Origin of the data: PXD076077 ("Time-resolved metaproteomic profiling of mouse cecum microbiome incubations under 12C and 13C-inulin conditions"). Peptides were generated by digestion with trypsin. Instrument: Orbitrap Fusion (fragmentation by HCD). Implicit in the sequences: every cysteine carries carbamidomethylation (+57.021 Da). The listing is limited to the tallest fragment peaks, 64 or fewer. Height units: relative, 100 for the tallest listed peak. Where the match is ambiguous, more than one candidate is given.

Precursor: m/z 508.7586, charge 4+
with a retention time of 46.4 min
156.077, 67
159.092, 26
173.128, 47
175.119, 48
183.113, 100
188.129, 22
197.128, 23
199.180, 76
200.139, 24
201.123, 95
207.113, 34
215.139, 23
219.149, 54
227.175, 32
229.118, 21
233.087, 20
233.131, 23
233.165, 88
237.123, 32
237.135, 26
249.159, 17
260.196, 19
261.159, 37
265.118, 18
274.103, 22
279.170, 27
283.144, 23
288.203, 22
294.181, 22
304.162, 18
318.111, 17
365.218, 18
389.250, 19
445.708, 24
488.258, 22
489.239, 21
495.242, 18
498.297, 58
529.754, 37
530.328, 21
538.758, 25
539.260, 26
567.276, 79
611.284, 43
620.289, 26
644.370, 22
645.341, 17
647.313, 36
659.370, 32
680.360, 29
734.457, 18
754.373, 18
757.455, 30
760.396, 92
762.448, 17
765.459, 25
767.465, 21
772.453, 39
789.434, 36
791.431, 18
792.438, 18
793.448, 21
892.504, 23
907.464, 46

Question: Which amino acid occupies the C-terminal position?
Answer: Lysine, i.e. K.

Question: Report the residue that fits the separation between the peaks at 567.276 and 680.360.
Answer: Subtraction gives 113.084, which matches the residue mass of leucine or isoleucine (L/I) (113.084).

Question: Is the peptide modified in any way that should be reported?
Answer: Negative.

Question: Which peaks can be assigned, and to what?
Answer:
183.113: y3^2
237.135: b2
274.103: int(SDA)
294.181: y2
365.218: y3
445.708: b8^2
495.242: b9^2
529.754: b10-H2O^2
538.758: b10^2
539.260: b10^2 isotope
567.276: y5
611.284: b11-H2O^2
620.289: b11^2
680.360: y6
793.448: y7

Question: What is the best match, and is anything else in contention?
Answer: VHDVSNTHVSYLISDAFK [very high, 99%]